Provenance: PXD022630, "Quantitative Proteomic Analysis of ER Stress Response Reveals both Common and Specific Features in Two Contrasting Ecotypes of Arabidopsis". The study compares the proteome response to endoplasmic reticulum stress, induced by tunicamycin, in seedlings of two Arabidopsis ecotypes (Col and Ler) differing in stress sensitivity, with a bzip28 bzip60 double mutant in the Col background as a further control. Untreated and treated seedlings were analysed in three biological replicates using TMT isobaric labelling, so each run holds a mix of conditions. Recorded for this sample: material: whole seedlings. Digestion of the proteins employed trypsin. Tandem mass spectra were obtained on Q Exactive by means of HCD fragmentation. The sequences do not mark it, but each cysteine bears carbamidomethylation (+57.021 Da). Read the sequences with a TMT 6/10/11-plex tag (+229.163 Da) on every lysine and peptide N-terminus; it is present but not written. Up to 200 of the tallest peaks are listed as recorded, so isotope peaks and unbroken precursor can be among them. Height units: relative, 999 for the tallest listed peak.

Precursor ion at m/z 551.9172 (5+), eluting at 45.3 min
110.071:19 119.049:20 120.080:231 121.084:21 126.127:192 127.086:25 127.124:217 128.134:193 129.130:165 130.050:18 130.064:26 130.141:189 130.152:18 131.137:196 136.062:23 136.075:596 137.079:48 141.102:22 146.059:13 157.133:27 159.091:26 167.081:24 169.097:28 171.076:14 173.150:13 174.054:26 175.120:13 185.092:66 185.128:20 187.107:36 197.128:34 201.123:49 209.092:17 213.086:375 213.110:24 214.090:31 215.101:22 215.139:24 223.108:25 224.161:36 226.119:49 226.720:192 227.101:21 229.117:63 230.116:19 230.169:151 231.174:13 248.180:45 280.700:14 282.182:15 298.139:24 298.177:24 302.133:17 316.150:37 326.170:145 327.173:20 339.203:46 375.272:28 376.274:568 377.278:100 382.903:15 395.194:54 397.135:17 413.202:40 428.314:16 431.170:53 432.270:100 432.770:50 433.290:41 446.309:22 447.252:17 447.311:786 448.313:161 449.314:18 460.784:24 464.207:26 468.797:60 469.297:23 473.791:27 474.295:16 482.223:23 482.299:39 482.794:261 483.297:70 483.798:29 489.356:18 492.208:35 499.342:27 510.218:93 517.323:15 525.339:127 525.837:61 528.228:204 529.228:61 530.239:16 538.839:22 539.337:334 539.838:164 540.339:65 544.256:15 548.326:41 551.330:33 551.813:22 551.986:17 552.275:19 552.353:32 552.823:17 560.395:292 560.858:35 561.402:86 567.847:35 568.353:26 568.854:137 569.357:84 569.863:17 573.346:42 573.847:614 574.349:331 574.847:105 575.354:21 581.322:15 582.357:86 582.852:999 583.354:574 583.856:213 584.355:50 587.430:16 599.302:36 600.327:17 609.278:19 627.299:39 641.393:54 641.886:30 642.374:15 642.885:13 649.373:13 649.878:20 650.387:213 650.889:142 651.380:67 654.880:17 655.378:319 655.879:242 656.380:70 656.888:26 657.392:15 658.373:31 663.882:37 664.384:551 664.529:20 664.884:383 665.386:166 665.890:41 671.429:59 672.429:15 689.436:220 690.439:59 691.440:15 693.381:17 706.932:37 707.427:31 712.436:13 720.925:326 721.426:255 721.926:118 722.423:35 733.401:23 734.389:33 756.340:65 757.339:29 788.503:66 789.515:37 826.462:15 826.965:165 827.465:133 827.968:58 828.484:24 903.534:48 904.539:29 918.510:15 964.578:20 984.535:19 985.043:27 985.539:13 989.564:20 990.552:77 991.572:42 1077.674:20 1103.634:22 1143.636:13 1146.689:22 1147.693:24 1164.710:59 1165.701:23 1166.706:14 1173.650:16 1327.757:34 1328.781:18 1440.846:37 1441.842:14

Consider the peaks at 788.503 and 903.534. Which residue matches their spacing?
The gap amounts to 115.031; the matching residue is aspartate (D) at residue mass 115.027.

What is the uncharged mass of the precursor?
2754.550 Da, calculated as (m/z − 1.00728) × 5.

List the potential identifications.
KFETLSYLPDLSDVELAK
Posterior probability: 99%

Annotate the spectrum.
376.274 -> y1; 447.311 -> y2; 224.161 -> y2^2; 560.395 -> y3; 280.700 -> y3^2; 689.436 -> y4; 788.503 -> y5; 903.534 -> y6; 990.552 -> y7; 1103.634 -> y8; 658.373 -> y10^2; 587.430 -> b1; 432.270 -> b3^2; 964.578 -> b4; 482.794 -> b4^2; 1077.674 -> b5; 539.337 -> b5^2; 1164.710 -> b6; 582.852 -> b6^2; 1327.757 -> b7; 664.384 -> b7^2; 1440.846 -> b8; 720.925 -> b8^2; 826.965 -> b10^2; 984.535 -> b13^2; 671.429 -> y4-H2O; 473.791 -> b4-H2O^2; 1146.689 -> b6-H2O; 573.847 -> b6-H2O^2; 655.378 -> b7-H2O^2; 918.510 -> b12-NH3^2; 157.133 -> internal-LA-CO; 185.092 -> internal-PD-CO; 185.128 -> internal-LA; 187.107 -> internal-DV-CO; 197.128 -> internal-TL-H2O; 201.123 -> internal-LS; 213.086 -> internal-PD; 215.101 -> internal-DV; 215.139 -> internal-TL; 229.117 -> internal-DL; 298.139 -> internal-DLS-H2O; 302.133 -> internal-SDV; 316.150 -> internal-DLS; 326.170 -> internal-LPD; 413.202 -> internal-PDLS; 431.170 -> internal-DLSD; 528.228 -> internal-PDLSD; 627.299 -> internal-PDLSDV; 120.080 -> F immonium; 136.075 -> Y immonium; 230.169 -> tag ion; 126.127 -> tag reporter; 127.124 -> tag reporter; 128.134 -> tag reporter; 129.130 -> tag reporter; 130.141 -> tag reporter; 131.137 -> tag reporter; 121.084 -> F immonium 13C; 137.079 -> Y immonium 13C; 214.090 -> internal-PD 13C; 230.116 -> internal-DL 13C; 231.174 -> tag ion 13C; 327.173 -> internal-LPD 13C; 377.278 -> y1 13C; 432.770 -> b3^2 13C; 448.313 -> y2 13C; 449.314 -> y2 13C2; 474.295 -> b4-H2O^2 13C; 483.297 -> b4^2 13C; 483.798 -> b4^2 13C2; 529.228 -> internal-PDLSD 13C; 530.239 -> internal-PDLSD 13C2; 539.838 -> b5^2 13C; 540.339 -> b5^2 13C2; 561.402 -> y3 13C; 574.349 -> b6-H2O^2 13C; 574.847 -> b6-H2O^2 13C2; 575.354 -> b6-H2O^2 13C3; 583.354 -> b6^2 13C; 583.856 -> b6^2 13C2; 584.355 -> b6^2 13C3; 655.879 -> b7-H2O^2 13C; 656.380 -> b7-H2O^2 13C2; 656.888 -> b7-H2O^2 13C3; 664.884 -> b7^2 13C; 665.386 -> b7^2 13C2; 665.890 -> b7^2 13C3; 672.429 -> y4-H2O 13C; 690.439 -> y4 13C; 691.440 -> y4 13C2; 721.426 -> b8^2 13C; 721.926 -> b8^2 13C2; 722.423 -> b8^2 13C3; 789.515 -> y5 13C; 827.465 -> b10^2 13C; 827.968 -> b10^2 13C2; 828.484 -> b10^2 13C3; 904.539 -> y6 13C; 985.043 -> b13^2 13C; 985.539 -> b13^2 13C2; 991.572 -> y7 13C; 1147.693 -> b6-H2O 13C; 1165.701 -> b6 13C; 1166.706 -> b6 13C2; 1328.781 -> b7 13C; 1441.842 -> b8 13C

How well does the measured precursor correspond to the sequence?
The m/z should be 551.9206 in theory, so the error is -6.1 ppm.

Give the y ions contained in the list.
y1, y2, y3, y4, y5, y6, y7, y8 and y10.

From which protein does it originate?
Ribulose bisphosphate carboxylase small subunit 2B, chloroplastic (RBCS-2B, P10797), residues 66 to 83 (other genes whose proteins hold it: 3).